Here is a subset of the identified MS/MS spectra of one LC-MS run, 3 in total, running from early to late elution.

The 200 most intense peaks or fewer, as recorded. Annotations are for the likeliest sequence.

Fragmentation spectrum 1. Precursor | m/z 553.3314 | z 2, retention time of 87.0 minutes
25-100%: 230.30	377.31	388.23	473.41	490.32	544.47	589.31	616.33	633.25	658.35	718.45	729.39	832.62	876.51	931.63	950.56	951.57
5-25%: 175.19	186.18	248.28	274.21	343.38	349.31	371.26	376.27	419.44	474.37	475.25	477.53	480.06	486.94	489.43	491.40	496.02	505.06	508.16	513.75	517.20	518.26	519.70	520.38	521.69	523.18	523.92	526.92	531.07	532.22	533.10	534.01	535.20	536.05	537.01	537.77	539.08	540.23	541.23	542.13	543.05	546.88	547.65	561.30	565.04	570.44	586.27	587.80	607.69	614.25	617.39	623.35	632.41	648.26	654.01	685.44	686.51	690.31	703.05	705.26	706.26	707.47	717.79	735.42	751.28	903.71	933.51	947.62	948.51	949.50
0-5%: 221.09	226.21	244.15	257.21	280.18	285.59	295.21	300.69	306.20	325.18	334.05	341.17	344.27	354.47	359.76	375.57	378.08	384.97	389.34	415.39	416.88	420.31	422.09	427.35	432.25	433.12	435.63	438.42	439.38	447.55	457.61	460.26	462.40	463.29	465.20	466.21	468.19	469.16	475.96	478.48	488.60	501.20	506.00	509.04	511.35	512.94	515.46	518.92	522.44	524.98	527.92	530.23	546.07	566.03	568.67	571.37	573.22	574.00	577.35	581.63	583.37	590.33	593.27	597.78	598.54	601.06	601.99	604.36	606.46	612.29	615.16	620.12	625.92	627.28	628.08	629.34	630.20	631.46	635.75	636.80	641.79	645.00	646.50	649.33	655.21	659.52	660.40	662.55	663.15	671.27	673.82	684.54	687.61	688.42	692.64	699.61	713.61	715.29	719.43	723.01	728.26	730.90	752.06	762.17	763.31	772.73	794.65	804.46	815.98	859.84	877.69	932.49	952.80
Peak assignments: 175.19 [y1 +R], 274.21 [y2 +V], 388.23 [y3 +N], 517.20 [y4 +E], 616.33 [y5 +V], 729.39 [y6 +L], 377.31 [b1 +(+229.16)-F], 490.32 [b2 +L], 589.31 [b3 +V], 718.45 [b4 +E], 832.62 [b5 +N], 931.63 [b6 +V], 371.26 [y3-17], 349.31 [a1], 544.47 [precursor-18^2], 389.34 [y3 M+1], 491.40 [b2 M+1], 590.33 [b3 M+1], 617.39 [y5 M+1], 719.43 [b4 M+1], 932.49 [b6 M+1]
Best candidate: (+229.16)-FLVENVR (prob. 90%)
Modifications: a TMT 6/10/11-plex tag on the N-terminus
Share of listed intensity explained: 32%
Cleavages seen: 6 of 6
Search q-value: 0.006
Observed mass: 1104.648 Da
Residues whose order the peaks leave open: none

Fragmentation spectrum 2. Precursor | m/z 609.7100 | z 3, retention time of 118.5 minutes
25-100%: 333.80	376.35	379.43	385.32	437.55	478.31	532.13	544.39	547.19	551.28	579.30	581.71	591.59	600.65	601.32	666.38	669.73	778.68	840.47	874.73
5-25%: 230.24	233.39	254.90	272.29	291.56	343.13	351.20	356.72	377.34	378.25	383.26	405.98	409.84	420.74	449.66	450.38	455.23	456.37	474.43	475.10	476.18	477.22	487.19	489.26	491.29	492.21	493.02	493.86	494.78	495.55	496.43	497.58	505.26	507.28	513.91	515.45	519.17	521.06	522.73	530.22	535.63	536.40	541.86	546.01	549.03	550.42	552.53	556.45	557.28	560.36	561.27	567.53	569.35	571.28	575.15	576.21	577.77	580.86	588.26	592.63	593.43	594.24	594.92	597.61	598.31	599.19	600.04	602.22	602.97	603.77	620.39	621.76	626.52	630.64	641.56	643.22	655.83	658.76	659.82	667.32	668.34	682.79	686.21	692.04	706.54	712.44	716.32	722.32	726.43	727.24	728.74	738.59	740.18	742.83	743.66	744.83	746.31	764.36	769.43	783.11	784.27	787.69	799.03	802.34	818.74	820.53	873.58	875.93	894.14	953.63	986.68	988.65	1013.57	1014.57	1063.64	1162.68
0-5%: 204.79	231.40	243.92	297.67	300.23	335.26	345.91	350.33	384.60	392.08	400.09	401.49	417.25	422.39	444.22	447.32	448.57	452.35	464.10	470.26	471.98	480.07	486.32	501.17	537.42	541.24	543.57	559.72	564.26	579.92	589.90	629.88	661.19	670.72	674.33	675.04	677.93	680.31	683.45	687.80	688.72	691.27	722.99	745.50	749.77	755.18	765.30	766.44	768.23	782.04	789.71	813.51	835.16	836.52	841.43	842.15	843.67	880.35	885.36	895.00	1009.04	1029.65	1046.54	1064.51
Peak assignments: 272.29 [y2 +PR], 343.13 [y3 +A], 569.35 [y5 +LL], 706.54 [y6 +H], 874.73 [y8 +PA], 712.44 [b6], 769.43 [b7 +G], 385.32 [b7^2], 840.47 [b8 +A], 420.74 [b8^2], 953.63 [b9 +L], 477.22 [b9^2], 778.68 [b15^2], 551.28 [y5-18], 841.43 [b8 M+1], 875.93 [y8 M+1]
Best candidate: (+229.16)-GAALGLGALPAHLLAPR (prob. 95%)
Modifications: a TMT 6/10/11-plex tag on the N-terminus
Share of listed intensity explained: 16%
Cleavages seen: 8 of 16
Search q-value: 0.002
Observed mass: 1826.108 Da
Residues whose order the peaks leave open: G1-L6, P10-A11, P16-R17

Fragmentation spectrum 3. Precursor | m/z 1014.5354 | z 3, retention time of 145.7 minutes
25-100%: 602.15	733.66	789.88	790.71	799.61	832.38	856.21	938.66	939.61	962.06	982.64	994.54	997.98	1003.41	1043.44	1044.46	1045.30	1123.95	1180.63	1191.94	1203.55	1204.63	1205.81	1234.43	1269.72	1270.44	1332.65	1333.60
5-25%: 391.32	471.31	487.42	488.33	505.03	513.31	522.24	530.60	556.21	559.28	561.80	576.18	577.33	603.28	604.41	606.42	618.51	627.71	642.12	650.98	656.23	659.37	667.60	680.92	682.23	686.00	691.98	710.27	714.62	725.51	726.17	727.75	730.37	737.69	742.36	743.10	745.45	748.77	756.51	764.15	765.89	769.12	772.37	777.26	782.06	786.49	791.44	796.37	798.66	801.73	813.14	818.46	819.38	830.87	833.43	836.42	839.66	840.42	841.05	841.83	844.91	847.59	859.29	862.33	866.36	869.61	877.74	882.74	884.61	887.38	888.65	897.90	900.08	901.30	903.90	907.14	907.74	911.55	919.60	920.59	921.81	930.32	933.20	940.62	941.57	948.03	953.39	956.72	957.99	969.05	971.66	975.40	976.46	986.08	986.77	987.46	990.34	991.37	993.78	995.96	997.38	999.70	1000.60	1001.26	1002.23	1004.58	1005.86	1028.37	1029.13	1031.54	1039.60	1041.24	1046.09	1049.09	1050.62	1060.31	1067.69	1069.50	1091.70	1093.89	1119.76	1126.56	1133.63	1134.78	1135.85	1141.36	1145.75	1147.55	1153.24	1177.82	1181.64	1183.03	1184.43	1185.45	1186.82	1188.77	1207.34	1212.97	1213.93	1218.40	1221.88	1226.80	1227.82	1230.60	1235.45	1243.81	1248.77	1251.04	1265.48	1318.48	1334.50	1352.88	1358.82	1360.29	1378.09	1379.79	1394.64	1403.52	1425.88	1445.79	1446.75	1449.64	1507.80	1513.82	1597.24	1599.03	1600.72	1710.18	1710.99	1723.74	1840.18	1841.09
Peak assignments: 391.32 [y3 +TDR], 576.18 [y5 +AN], 818.46 [y7 +NQ], 1043.44 [y9 +PQ], 1203.55 [y10 +C(+57.02)], 1332.65 [y11 +E], 1445.79 [y12 +L], 1002.23 [y17^2], 839.66 [b6], 938.66 [b7 +V], 1710.18 [b14], 733.66 [b12-18^2], 1204.63 [y10 M+1], 1333.60 [y11 M+1], 1710.99 [b14 M+1]
Best candidate: (+229.16)-GLVQVLVTTQNTLLEC(+57.02)PQNQANTDR (prob. 90%) / (+229.16)-GLVQVLVTTQNTILEC(+57.02)PQNQANTDR (prob. 5%)
The sequence fits with Ile and with Leu.
Modifications: a TMT 6/10/11-plex tag on the N-terminus and carbamidomethylation on C16
Share of listed intensity explained: 12%
Cleavages seen: 10 of 24
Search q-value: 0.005
Observed mass: 3040.584 Da
Residues whose order the peaks leave open: G1-L6, T9-L13, P17-Q18, N19-Q20, A21-N22, T23-R25

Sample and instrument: The sample was sourced from Paratrimastix pyriformis. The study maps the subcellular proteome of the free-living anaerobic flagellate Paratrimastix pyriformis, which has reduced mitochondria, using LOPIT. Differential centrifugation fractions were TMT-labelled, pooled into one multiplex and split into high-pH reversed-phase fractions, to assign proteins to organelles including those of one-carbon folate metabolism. The sample: material: cells; tmt channels: differential centrifugation subcellular fractions (LOPIT). The sample was digested using trypsin. Precursors were fragmented using CID; instrument: Orbitrap Fusion. Fragment masses are of low resolution, good to about 0.5 m/z.